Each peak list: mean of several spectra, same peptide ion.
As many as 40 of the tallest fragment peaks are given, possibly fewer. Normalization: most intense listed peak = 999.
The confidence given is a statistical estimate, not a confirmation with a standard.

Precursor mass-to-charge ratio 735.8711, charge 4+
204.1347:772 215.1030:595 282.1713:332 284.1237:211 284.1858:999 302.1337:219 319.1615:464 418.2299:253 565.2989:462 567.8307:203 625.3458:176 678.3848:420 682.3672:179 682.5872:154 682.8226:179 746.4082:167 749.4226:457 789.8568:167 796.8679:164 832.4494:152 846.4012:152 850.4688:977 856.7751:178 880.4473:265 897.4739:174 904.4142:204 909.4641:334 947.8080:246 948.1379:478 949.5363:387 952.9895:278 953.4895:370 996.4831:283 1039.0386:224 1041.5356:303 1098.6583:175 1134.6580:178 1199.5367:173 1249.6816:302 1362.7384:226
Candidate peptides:
1) VDSASEFKGYDHLELN(+0.98)GKVTALFVDGK | 99%
Modified residues: deamidation on N16; Monoisotopic mass: 2939.4553 Da; Intensity explained: 72%; Organism: Escherichia coli
Fragment annotation: y_2 204.1347; b_2 215.1030; b_3-H2O 284.1237; b_3 302.1337; y_3 319.1615; y_4 418.2299; y_5 565.2989; y_11²⁺ 567.8307; y_12²⁺ 625.3458; y_6 678.3848; y_14²⁺ 746.4082; y_7 749.4226; b_14²⁺ 789.8568; y_8-H2O 832.4494; b_15²⁺ 846.4012; y_8 850.4688; y_23³⁺ 856.7751; y_24³⁺ 880.4473; b_9-NH3 904.4142; y_25³⁺ 909.4641; y_26³⁺ 947.8080; y_26³⁺+i 948.1379; y_9 949.5363; b_18²⁺ 996.4831; y_19²⁺ 1039.0386; y_11 1134.6580; b_11 1199.5367; y_12 1249.6816

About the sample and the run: Source organism: Escherichia coli. Fragmentation was carried out by HCD.